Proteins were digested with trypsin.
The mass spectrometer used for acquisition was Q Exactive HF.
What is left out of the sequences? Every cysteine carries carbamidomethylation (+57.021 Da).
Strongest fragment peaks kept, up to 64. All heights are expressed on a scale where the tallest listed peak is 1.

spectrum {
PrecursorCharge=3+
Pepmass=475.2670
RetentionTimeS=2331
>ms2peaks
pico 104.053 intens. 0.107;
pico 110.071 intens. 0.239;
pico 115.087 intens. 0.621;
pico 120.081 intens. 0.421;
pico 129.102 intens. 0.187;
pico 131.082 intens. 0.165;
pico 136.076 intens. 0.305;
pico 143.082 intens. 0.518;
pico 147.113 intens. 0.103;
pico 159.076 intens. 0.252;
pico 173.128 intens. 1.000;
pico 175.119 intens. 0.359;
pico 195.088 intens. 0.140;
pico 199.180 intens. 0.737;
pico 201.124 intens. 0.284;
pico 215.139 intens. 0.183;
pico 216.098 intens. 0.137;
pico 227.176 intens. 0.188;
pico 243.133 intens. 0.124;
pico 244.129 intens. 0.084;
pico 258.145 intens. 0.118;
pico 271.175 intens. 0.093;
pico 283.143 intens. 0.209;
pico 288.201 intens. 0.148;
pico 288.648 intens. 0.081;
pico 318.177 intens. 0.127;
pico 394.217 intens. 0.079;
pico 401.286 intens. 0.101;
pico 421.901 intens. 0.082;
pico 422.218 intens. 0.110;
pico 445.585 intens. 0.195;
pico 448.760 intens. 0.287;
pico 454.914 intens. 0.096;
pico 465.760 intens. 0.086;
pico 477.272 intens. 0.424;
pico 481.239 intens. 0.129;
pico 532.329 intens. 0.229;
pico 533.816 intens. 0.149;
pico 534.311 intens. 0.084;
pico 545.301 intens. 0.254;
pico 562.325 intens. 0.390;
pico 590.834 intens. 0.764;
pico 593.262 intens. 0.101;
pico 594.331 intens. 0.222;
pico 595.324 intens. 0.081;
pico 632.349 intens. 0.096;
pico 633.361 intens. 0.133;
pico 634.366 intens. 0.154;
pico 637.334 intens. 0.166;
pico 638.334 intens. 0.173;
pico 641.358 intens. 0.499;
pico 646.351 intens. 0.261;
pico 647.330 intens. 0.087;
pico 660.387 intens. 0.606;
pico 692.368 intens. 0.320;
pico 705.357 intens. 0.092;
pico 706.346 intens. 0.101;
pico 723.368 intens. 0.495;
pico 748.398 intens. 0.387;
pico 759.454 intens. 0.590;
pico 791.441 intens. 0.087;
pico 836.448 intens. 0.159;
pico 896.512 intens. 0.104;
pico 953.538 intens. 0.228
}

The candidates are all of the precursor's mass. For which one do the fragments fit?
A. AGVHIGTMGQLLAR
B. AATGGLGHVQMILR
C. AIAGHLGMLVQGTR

B

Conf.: almost certain
Matched peaks:
imm M: 104.053
imm H: 110.071
a2: 115.087
int(TG-CO): 131.082
b2: 143.082
int(TG): 159.076
y1: 175.119
int(GH): 195.088
int(IL-CO): 199.180
int(TGG): 216.098
int(IL): 227.176
b3: 244.129
y2-NH3: 271.175
b4-H2O: 283.143
y2: 288.201
y3: 401.286
int(GHVQ): 422.218
y7++: 448.760
y8++: 477.272
y4: 532.329
y9++: 533.816
y10++: 562.325
y11++: 590.834
y12-H2O++: 632.349
y12++: 641.358
b8-H2O: 647.330
y5: 660.387
y6: 759.454
y7: 896.512
y8: 953.538